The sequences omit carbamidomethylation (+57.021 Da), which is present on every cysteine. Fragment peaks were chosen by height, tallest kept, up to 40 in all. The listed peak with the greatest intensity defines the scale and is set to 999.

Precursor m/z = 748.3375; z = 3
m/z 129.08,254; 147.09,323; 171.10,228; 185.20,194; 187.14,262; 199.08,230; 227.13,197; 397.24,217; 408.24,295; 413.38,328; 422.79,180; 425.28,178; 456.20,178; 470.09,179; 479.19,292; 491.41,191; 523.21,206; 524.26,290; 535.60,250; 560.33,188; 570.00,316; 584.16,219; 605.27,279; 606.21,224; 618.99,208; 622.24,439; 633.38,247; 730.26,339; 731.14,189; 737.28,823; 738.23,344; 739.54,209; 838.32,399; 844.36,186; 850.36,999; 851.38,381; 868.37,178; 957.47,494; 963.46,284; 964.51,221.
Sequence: VSADTCNTCEAALLDVDFNK
Posterior probability: 0.90
Other candidates: none close
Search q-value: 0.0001 | Taxon: Mus musculus | Observed mass: 2241.991 Da
Assignments:
mz,ion
147.09,y1
408.24,y3
523.21,y4
622.24,y5
737.28,y6
850.36,y7
963.46,y8
187.14,b2
570.00,b10++
129.08,y1-H2O
739.54,y13-H2O++
456.20,b5-H2O
730.26,b7-H2O
605.27,b11++ or y5-NH3
731.14,b7-H2O iso1
738.23,y6 iso1
851.38,y7 iso1
964.51,y8 iso1

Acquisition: The sample material stems from Mus musculus. Conditions of this sample: material: foetal testis; time: embryonic day 16.5; genotype: Spocd1 HA-tagged (Spocd1HA/+); treatment: benzonase; extract: anti-HA immunoprecipitation. The protein sample was treated with trypsin for digestion. Instrument and fragmentation method: Orbitrap Fusion Lumos, HCD. Low-resolution MS/MS; allow 0.5 m/z on fragment masses.